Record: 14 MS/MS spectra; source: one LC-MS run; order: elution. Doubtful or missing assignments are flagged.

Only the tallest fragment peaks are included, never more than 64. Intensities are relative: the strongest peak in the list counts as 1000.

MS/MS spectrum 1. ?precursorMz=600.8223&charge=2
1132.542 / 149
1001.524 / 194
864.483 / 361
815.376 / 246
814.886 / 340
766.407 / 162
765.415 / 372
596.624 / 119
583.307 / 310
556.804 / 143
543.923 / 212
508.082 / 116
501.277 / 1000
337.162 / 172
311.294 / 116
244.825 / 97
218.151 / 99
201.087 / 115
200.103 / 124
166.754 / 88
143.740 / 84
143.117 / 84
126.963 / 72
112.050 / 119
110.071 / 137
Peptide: unidentified

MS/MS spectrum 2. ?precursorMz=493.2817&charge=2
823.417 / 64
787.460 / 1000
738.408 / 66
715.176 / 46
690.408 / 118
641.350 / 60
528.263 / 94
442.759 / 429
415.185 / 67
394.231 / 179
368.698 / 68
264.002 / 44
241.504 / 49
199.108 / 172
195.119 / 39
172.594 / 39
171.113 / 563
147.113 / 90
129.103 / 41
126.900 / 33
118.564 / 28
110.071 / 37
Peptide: TPPTSELLK [0.85]
Share of listed intensity explained: 82% | Bond coverage: 4 of 8 | Protein's organism: Ferrimicrobium acidiphilum | Residues the ladder does not order: T4-L8
Assigned peaks: y1-H2O 129.103, y1 147.113, a2 171.113, b2 199.108, y7^2+ 394.231, int(PTSE) 415.185, y8^2+ 442.759, int(PTSELL) 641.350, y6 690.408, y7 787.460

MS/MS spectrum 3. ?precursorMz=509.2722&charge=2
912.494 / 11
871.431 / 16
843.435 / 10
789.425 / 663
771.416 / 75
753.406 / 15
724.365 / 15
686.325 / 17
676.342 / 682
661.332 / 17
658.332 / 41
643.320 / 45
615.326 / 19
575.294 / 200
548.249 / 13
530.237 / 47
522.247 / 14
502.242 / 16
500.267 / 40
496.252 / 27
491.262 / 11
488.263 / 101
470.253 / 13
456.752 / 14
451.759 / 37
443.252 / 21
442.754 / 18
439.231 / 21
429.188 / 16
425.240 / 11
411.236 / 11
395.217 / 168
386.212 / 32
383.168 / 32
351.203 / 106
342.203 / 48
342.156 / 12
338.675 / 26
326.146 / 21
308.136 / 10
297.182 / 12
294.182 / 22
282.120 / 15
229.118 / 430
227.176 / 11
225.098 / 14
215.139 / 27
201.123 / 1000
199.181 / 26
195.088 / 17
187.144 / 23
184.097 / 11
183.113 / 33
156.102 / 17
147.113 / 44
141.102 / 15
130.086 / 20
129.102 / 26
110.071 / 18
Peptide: unknown
Some peaks fit a peptide that may have been co-isolated: NLLTSHGFK (2+), giving y1 147.113, y2 294.182, y3 351.203, y4 488.263, y5 575.294, y6 676.342, y7 789.425

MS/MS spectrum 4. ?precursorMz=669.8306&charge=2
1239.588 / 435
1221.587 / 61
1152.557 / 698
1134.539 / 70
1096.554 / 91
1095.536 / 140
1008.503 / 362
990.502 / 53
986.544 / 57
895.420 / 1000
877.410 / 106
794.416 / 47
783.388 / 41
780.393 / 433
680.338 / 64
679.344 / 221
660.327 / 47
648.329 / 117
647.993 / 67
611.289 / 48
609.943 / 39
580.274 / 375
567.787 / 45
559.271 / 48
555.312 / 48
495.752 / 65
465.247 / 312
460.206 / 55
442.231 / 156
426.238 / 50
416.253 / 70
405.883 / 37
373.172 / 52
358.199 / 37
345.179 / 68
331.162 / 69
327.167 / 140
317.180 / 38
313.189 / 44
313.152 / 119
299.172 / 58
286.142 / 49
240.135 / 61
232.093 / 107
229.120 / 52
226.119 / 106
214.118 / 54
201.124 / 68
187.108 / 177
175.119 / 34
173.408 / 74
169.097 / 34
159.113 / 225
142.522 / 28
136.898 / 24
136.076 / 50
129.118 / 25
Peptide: no confident match
Some peaks fit a peptide that may have been co-isolated: VSGSLNTVDGNFK (2+), giving b2 187.108, b4 331.162, y4 465.247, y5 580.274, y6 679.344, y7 780.393

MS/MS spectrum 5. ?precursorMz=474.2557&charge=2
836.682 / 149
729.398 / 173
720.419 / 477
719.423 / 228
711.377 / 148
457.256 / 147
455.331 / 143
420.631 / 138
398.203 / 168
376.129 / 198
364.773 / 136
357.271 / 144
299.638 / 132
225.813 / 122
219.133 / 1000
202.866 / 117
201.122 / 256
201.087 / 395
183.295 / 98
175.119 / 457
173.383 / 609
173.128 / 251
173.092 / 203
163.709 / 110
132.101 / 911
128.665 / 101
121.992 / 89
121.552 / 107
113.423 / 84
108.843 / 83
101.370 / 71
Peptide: unknown

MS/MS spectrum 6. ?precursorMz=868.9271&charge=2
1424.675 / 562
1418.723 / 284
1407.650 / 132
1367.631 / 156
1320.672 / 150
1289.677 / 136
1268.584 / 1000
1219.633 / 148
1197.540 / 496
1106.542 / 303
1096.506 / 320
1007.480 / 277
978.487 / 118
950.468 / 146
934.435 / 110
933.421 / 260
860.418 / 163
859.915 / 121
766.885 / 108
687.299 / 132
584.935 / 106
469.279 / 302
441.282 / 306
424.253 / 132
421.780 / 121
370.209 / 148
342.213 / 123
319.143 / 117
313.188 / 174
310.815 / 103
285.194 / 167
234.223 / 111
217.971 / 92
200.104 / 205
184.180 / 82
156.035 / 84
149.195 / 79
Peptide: no reliable match

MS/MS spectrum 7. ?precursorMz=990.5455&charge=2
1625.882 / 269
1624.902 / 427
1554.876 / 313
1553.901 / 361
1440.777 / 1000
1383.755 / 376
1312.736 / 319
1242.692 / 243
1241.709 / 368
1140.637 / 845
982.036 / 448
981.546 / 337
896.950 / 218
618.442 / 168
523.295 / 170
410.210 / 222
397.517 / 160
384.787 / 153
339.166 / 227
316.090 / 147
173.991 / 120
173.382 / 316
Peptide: QQVALGAATPDQLAAVVATR [0.90]
Share of listed intensity explained: 61% | Bond coverage: 5 of 19 | Protein's organism: Ferrimicrobium acidiphilum | Residues the ladder does not order: Q1-V3, A4-L5, A8-T9, P10-R20
Assigned peaks: b3-NH3 339.166, b4-NH3 410.210, b5-NH3 523.295, p-H2O^2+ 981.546, p-NH3^2+ 982.036, y11 1140.637, y13 1312.736, y14 1383.755, y15 1440.777, y17 1624.902

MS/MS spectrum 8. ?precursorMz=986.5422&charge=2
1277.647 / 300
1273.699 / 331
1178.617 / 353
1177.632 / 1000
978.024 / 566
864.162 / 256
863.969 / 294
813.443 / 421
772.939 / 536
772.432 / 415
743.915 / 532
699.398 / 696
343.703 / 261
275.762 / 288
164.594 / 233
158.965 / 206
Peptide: LDVTGPLVNHLNPLQWR [0.90]
Share of listed intensity explained: 59% | Bond coverage: 5 of 16 | Protein's organism: Ferrimicrobium acidiphilum | Residues the ladder does not order: L1-T4, P6-V8, N9-L11, P13-R17
Assigned peaks: y5 699.398, y12^2+ 743.915, y13^2+ 772.432, y13^2+ 13C 772.939, y6 813.443, y9 1177.632, b12 1273.699

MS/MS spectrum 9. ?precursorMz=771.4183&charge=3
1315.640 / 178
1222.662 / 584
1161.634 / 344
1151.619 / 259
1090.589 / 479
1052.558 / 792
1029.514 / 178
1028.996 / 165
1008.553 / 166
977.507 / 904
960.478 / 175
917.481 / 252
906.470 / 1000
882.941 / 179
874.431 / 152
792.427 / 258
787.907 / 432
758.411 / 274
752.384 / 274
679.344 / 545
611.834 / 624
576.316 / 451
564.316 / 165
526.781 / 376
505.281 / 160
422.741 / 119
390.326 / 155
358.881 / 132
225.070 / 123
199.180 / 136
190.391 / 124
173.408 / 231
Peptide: unassigned

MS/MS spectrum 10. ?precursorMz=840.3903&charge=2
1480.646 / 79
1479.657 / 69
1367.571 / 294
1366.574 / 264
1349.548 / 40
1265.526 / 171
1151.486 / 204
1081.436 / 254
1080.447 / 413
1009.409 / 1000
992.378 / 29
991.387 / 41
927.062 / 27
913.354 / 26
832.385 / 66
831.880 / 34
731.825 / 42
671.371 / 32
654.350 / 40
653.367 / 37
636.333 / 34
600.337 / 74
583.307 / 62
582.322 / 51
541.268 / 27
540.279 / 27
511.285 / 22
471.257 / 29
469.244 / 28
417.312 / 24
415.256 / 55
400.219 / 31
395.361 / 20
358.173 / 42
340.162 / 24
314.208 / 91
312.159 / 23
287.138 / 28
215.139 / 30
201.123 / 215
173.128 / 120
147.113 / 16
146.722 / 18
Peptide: no reliable match

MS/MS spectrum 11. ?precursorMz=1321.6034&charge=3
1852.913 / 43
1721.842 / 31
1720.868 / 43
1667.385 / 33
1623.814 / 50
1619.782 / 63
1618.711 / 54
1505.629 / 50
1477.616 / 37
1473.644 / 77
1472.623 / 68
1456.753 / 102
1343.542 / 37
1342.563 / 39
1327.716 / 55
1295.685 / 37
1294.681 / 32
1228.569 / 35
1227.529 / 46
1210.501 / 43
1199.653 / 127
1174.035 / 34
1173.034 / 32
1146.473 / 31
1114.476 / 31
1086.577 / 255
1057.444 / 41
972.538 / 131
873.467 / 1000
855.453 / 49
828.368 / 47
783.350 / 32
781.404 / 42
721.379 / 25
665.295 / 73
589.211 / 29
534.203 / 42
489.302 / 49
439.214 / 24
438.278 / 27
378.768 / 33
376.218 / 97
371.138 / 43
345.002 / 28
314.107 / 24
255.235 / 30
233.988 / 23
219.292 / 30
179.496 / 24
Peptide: EMQYLYNDGIDYIFM(+15.99)DSQTYEQLNVPESALGTAK [0.90]
Share of listed intensity explained: 71% | Bond coverage: 16 of 33 | Protein's organism: Ferrimicrobium acidiphilum | Residues the ladder does not order: E1-L5, N7-D8, G9-I10, F14-Q18, T19-Y20, P26-A29, G31-K34
Assigned peaks: b3-H2O 371.138, y4 376.218, y5 489.302, b4-H2O 534.203, b5 665.295, b6 828.368, y9-H2O 855.453, y9 873.467, y10 972.538, b8 1057.444, y11 1086.577, y21^2+ 1173.034, y12 1199.653, b10-NH3 1210.501, b10 1227.529, y13 1327.716, b11 1342.563, y14 1456.753, b12 1505.629, b13 1618.711, y16 1720.868

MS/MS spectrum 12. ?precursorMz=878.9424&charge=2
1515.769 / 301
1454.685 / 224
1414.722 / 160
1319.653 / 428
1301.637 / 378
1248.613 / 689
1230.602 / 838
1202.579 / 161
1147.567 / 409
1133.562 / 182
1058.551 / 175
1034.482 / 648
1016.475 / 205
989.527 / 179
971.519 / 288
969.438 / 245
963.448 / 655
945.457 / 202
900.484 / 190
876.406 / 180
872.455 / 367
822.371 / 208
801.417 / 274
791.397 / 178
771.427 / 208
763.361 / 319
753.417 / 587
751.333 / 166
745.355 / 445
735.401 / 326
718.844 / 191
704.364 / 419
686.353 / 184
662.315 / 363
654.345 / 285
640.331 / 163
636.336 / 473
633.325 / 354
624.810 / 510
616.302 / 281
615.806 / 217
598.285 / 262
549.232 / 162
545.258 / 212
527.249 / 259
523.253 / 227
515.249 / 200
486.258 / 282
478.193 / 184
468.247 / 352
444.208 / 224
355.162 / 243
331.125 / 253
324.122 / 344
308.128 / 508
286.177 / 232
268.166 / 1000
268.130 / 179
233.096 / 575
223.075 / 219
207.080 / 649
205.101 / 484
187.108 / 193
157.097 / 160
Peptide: no confident match

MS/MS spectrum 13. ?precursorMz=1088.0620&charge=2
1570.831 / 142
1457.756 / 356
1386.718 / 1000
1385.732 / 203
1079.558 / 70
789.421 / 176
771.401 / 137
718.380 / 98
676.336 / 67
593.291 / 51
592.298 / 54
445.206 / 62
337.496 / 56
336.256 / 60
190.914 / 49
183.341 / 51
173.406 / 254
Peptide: unidentified

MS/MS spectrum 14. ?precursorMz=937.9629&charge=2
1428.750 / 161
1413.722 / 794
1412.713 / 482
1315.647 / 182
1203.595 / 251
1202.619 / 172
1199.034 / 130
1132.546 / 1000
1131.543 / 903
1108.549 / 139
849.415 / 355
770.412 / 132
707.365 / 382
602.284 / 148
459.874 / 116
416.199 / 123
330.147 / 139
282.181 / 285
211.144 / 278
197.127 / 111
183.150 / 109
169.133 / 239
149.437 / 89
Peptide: unknown

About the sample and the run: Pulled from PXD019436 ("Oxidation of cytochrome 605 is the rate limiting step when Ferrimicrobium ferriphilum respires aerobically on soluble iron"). The origin of the sample is Ferrimicrobium acidiphilum DSM 19497. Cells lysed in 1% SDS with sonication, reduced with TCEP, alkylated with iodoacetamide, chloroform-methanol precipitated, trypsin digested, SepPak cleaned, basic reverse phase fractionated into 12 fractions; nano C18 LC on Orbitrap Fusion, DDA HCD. Experimental condition: strain: DSM 19497; material: cells. Digestion: trypsin. For these measurements the instrument was Orbitrap Fusion and fragmentation was done by HCD.